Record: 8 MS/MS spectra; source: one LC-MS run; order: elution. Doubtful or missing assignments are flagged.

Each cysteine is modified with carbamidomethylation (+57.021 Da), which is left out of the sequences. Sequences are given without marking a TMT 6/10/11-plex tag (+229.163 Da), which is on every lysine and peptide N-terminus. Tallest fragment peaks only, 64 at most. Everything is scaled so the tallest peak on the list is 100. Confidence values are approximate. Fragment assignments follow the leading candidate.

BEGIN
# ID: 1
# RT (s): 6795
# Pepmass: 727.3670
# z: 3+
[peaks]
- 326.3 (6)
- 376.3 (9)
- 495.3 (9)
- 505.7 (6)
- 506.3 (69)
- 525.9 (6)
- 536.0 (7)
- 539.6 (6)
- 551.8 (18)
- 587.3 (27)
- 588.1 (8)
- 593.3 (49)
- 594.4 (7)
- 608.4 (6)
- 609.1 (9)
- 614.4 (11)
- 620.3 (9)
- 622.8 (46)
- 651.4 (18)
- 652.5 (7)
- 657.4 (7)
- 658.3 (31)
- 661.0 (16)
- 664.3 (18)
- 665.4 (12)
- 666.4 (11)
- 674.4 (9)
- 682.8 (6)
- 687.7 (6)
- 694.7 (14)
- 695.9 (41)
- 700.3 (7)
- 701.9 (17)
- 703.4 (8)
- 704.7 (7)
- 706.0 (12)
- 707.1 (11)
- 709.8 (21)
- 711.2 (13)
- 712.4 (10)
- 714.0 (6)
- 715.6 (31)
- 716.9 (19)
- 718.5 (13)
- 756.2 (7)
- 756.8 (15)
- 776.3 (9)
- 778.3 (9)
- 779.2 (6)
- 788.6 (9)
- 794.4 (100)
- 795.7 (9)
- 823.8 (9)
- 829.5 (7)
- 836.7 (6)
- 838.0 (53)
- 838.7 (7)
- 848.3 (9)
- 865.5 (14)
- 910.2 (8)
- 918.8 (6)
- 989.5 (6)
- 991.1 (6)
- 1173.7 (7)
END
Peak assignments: y4 at 506.3; y5 at 593.3; y6 at 664.3; y7 at 778.3; y8 at 865.5; b4 at 614.4; b7 at 989.5; b9 at 1173.7; b10²⁺ at 622.8; b11²⁺ at 658.3; b12²⁺ at 701.9; b14²⁺ at 794.4; b15²⁺ at 838.0; y10-H2O²⁺ or b7²⁺ at 495.3; b9²⁺ or y12-H2O²⁺ at 587.3; y5+i at 594.4
Hits:
1) AVDVPDYLAAASNASPSM(ox)R: 0.99

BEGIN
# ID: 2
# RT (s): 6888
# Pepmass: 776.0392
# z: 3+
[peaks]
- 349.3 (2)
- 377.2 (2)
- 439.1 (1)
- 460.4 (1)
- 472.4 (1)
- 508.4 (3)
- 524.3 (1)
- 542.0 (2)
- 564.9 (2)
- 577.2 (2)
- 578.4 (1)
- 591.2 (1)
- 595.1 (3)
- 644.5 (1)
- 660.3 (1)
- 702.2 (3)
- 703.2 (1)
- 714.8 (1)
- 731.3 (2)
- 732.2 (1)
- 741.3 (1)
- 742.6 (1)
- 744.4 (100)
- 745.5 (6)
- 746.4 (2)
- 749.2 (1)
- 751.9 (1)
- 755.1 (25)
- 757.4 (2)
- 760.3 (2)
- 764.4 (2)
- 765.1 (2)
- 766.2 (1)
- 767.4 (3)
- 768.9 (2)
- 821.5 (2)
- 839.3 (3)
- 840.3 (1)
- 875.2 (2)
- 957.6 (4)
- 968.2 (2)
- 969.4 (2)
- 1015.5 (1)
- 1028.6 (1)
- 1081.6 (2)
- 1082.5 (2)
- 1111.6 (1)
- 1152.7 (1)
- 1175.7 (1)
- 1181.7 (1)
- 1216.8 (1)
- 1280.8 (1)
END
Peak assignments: y5 at 702.2; y6 at 839.3; y7 at 968.2; y14²⁺ at 875.2; b3 at 577.2; b11²⁺ at 744.4; b14-H2O²⁺ at 957.6; y5+i at 703.2; y6+i at 840.3
Hits:
1) M(ox)EAPEETLVLEHCFGYR: 0.90

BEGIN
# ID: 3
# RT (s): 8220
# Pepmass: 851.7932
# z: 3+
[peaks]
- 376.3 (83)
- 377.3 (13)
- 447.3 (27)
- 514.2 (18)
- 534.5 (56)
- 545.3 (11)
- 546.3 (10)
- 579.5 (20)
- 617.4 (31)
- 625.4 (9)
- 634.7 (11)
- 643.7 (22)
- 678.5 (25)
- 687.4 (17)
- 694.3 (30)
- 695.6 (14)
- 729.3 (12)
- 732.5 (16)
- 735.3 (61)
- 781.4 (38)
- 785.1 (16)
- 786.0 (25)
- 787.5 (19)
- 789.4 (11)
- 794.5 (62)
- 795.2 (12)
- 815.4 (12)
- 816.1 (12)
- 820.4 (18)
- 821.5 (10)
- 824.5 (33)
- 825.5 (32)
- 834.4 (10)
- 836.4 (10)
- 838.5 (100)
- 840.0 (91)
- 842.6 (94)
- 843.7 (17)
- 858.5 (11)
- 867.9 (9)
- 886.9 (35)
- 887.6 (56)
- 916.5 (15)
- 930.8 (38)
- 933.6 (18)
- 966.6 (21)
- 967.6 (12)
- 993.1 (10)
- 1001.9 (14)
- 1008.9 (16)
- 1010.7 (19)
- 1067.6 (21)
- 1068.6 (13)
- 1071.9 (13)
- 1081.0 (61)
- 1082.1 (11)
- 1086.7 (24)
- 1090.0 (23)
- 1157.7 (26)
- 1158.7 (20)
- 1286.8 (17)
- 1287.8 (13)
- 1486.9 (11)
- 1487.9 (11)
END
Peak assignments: y1 at 376.3; y2 at 447.3; y4 at 694.3; y5 at 781.4; y6 at 838.5; y7 at 966.6; y8 at 1067.6; b6 at 842.6; b9 at 1157.7; b10 at 1286.8; b11²⁺ at 687.4; b12 at 1486.9; b13²⁺ at 794.5; b14²⁺ at 858.5; b15²⁺ at 886.9; b16²⁺ at 930.8; b6-H2O at 824.5; b11-H2O²⁺ at 678.5; y3 or y8²⁺ at 534.5; y10-H2O²⁺ or b4-NH3 at 625.4; b8 or b17²⁺ at 1010.7; y1+i at 377.3; b6+i at 843.7; y7+i at 967.6; y8+i at 1068.6; b9+i at 1158.7; b10+i at 1287.8; b12+i at 1487.9
Hits:
1) IVEASLPAFESLTQGSCSAK: 0.99

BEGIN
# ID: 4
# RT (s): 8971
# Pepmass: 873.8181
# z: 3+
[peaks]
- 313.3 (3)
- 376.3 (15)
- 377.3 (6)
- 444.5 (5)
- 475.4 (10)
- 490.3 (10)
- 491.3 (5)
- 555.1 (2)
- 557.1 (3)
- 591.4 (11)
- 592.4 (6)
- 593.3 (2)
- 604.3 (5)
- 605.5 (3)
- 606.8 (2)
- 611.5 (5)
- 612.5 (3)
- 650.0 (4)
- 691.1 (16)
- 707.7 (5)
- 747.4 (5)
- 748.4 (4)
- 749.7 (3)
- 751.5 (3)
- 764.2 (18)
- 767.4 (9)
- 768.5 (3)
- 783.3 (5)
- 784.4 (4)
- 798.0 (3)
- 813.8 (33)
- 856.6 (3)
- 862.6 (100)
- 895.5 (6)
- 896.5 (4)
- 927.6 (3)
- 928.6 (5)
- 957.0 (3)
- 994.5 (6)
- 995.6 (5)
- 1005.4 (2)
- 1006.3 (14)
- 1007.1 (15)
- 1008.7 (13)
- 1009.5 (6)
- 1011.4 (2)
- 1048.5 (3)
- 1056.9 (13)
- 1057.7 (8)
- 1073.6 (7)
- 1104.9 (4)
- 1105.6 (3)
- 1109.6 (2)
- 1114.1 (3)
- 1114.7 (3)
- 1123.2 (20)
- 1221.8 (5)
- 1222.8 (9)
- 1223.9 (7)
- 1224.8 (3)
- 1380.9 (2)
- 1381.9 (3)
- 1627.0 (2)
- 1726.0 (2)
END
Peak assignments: y1 at 376.3; y2 at 475.4; y3 at 604.3; y4 at 767.4; y5 at 895.5; y6 at 994.5; b5 at 751.5; b10²⁺ at 650.0; b12²⁺ at 764.2; b13²⁺ at 813.8; b16²⁺ at 1008.7; b14²⁺ or b6-H2O at 862.6; y4+i at 768.5; y5+i at 896.5
Hits:
1) ITPPIEMTDADLVVQYEVK: 0.99

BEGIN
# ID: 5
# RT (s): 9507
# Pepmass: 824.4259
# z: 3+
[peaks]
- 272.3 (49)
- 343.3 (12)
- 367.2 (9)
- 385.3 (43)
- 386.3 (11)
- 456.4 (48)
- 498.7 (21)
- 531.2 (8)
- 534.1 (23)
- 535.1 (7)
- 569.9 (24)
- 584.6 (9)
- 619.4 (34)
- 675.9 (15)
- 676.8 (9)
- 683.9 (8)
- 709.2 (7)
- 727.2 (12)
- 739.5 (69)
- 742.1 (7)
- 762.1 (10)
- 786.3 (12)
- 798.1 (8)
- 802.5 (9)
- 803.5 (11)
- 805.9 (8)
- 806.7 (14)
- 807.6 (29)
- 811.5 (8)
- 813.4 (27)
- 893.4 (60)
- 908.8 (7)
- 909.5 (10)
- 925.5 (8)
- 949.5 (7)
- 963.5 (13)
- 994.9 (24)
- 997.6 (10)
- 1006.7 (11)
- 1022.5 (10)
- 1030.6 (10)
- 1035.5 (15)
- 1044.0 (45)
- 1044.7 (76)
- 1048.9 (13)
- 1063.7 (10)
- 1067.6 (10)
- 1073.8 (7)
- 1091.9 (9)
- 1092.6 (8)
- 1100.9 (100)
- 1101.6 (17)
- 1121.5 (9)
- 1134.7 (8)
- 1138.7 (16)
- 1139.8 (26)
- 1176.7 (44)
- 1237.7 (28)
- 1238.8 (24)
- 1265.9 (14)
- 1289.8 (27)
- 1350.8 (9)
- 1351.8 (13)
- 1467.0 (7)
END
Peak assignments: y2 at 272.3; y3 at 385.3; y7 at 802.5; y8 at 949.5; y9 at 1006.7; y10 at 1121.5; b5 at 925.5; b7 at 1067.6; b8 at 1138.7; b9 at 1237.7; b9²⁺ at 619.4; b10 at 1350.8; b10²⁺ at 675.9; b12²⁺ at 762.1; b14²⁺ at 908.8; b16²⁺ at 994.9; b17²⁺ at 1044.0; b18²⁺ at 1100.9; y3-H2O at 367.2; y3+i at 386.3; b9+i at 1238.8
Hits:
1) YQQEFAAAVLDGFM(ox)NGVLPR: 0.90

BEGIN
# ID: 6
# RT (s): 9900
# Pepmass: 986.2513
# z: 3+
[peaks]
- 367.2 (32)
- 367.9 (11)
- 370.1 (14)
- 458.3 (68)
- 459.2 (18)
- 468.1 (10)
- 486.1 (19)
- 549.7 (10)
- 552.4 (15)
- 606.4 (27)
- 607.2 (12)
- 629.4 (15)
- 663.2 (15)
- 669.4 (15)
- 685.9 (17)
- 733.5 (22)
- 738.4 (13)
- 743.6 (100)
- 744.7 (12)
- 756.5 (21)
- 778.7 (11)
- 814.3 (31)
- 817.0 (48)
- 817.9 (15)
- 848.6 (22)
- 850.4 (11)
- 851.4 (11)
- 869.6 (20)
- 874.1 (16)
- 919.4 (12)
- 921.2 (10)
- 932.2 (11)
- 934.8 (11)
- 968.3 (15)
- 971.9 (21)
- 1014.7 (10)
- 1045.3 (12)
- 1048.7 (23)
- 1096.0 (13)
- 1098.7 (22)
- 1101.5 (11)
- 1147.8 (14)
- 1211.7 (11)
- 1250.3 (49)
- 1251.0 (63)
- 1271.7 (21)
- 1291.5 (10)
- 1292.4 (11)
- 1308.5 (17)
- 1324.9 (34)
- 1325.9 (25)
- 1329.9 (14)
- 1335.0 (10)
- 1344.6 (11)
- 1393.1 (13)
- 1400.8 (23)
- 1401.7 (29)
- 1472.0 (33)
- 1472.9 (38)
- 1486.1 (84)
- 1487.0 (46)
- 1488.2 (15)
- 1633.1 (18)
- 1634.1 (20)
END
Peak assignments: y2 at 733.5; y2²⁺ at 367.2; y3 at 848.6; y4 at 919.4; y5 at 1048.7; y6 at 1147.8; y9 at 1486.1; y9²⁺ at 743.6; y10 at 1633.1; y10²⁺ at 817.0; y15²⁺ at 1101.5; y18²⁺ at 1250.3; b2 at 458.3; b4 at 669.4; b5 at 756.5; b6 at 869.6; b8 at 1098.7; b9 at 1211.7; b10 at 1324.9; b11 at 1472.0; b19²⁺ at 1291.5; b5-H2O at 738.4; b10²⁺ or y13³⁺ at 663.2; b2+i at 459.2; b10+i at 1325.9; b11+i at 1472.9; y9+i at 1487.0; y10+i at 1634.1
Hits:
1) IDPNSLTQLLFPQLVEADKK: 0.99

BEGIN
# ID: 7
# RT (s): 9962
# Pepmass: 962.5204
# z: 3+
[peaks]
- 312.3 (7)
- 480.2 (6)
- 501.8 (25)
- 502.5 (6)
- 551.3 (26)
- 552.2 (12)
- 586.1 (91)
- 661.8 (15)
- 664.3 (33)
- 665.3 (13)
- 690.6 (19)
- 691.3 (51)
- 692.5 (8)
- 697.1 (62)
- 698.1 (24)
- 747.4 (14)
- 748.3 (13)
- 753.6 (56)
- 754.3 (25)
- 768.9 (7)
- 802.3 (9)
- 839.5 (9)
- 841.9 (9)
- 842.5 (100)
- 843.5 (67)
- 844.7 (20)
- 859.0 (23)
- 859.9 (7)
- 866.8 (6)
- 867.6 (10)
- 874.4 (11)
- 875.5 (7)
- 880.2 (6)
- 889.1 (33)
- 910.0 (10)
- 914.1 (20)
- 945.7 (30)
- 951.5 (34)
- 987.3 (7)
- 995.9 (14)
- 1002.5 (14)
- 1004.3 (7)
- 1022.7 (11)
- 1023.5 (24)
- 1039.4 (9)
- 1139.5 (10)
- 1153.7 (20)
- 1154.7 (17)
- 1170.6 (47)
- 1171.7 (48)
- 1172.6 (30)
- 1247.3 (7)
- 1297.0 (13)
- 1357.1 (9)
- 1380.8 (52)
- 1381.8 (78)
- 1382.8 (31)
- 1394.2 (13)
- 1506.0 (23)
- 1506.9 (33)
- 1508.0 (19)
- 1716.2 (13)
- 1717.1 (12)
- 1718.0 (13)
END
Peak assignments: y10 at 1002.5; y10²⁺ at 501.8; y12 at 1170.6; y12²⁺ at 586.1; y14 at 1380.8; y14²⁺ at 691.3; y15²⁺ at 747.4; y21²⁺ at 1022.7; b6 at 842.5; b9 at 1153.7; b12²⁺ at 697.1; b13 at 1506.0; b13²⁺ at 753.6; b14²⁺ at 802.3; b15 at 1716.2; b6+i at 843.5; b9+i at 1154.7; b15+i at 1717.1
Hits:
1) DLTLGIPVDPAALPIPAPTEDDAAGAR: 0.60
2) anything else: 0.40

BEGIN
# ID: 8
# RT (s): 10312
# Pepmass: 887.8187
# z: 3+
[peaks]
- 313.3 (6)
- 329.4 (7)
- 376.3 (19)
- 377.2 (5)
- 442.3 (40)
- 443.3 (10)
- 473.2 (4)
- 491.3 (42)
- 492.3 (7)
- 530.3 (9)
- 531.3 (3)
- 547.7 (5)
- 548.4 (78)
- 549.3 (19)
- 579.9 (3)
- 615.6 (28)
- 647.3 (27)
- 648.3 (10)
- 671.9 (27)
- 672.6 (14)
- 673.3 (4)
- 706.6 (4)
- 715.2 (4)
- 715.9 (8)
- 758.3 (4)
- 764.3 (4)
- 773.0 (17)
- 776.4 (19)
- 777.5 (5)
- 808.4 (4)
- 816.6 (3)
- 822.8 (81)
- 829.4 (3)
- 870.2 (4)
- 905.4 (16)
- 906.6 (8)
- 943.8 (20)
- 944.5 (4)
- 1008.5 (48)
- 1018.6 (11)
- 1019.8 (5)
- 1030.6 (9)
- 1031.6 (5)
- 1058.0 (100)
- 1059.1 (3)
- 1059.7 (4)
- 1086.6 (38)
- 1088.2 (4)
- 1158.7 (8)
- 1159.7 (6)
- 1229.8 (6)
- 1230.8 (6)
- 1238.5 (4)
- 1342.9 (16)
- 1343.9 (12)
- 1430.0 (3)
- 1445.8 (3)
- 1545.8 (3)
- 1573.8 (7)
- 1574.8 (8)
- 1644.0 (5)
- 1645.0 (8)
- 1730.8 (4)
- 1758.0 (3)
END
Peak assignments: y1 at 376.3; y2 at 491.3; y3 at 548.4; y4 at 647.3; y5 at 776.4; y6 at 905.4; y7 at 1018.6; b1 at 329.4; b2 at 442.3; b7 at 1030.6; b8 at 1158.7; b9 at 1229.8; b9²⁺ at 615.6; b10 at 1342.9; b10²⁺ at 671.9; b12²⁺ at 773.0; b13 at 1644.0; b13²⁺ at 822.8; b15²⁺ at 943.8; b16²⁺ at 1008.5; b17²⁺ at 1058.0; y2-H2O at 473.2; y3-H2O at 530.3; b11-H2O²⁺ at 706.6; b14-H2O²⁺ at 870.2; y1+i at 377.2; b2+i at 443.3; y2+i at 492.3; y3+i at 549.3; y4+i at 648.3; y5+i at 777.5; y6+i at 906.6; y7+i at 1019.8; b7+i at 1031.6; b8+i at 1159.7; b10+i at 1343.9
Hits:
1) VIPYNDVQALSDVLEEVGDK: 0.99

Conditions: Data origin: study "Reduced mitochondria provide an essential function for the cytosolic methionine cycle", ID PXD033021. Organism(s): Paratrimastix pyriformis. The sample: material: cells; tmt channels: differential centrifugation subcellular fractions (LOPIT). Enzyme: trypsin. Tandem mass spectra were obtained on Orbitrap Fusion by means of CID fragmentation. Fragment masses are of low resolution, good to about 0.5 m/z.